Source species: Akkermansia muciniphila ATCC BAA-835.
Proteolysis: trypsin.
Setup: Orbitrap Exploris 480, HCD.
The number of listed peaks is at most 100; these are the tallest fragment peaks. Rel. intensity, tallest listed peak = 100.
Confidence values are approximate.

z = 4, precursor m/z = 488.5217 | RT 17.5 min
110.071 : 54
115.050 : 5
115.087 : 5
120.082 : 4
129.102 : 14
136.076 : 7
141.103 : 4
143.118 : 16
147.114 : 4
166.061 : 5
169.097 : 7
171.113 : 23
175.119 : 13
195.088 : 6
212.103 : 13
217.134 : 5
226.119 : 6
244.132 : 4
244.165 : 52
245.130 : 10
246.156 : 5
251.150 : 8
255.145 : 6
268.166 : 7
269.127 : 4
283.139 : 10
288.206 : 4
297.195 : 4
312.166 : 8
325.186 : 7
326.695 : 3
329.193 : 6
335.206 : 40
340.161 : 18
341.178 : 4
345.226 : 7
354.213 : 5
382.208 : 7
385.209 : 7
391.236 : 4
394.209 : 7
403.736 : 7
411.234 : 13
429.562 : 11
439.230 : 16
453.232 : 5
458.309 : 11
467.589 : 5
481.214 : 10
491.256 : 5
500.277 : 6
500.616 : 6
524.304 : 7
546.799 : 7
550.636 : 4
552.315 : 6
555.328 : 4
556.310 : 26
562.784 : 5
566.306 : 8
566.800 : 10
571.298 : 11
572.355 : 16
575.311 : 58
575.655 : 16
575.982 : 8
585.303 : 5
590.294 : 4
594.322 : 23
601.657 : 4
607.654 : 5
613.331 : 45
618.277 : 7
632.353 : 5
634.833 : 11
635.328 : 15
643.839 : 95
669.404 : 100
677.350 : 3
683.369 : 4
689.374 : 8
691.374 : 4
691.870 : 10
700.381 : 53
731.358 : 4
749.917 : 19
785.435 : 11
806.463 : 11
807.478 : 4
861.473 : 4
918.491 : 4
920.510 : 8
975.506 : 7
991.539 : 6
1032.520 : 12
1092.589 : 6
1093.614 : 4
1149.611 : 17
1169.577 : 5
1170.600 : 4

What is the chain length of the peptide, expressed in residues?
It contains 20 residues.

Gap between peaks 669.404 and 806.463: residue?
gap=137.059; residue=histidine (H); residue mass=137.059

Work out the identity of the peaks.
y1 (175.119) | y2 (246.156) | y3 (345.226) | y4 (458.309) | y5 (572.355) | y6 (669.404) | y6(2+) (335.206) | y7 (806.463) | y7(2+) (403.736) | y8 (920.510) | y9 (991.539) | y10 (1092.589) | y10(2+) (546.799) | y11 (1149.611) | y11(2+) (575.311) | y12(2+) (643.839) | y12(3+) (429.562) | y13(2+) (700.381) | y14(2+) (749.917) | y14(3+) (500.277) | y15(2+) (785.435) | y16(3+) (556.310) | y18(3+) (594.322) | y19(3+) (613.331) | b2 (171.113) | b5 (382.208) | b7 (552.315) | y5-NH3 (555.328) | y6-NH3(2+) (326.695) | y11-H2O(2+) (566.306) | y11-NH3(2+) (566.800) | y12-H2O(2+) (634.833) | y12-NH3(2+) (635.328) | y13-H2O(2+) (691.374) | y13-NH3(2+) (691.870) | a2 (143.118) | a5 (354.213) | GG internal (115.050) | PA-CO internal (141.103) | PA internal (169.097) | HG internal (195.088) | PN internal (212.103) | GPA internal (226.119) | IH internal (251.150) | PAV internal (268.166) | GGPA internal (283.139) | PNL internal (325.186) | imm(H) (110.071) | y14(3+) isotope (500.616)

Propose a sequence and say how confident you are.
LGGGPAVIHGTANHPNLVAR
Assignment confidence: firm, 99%
Lower-ranked matches: n/a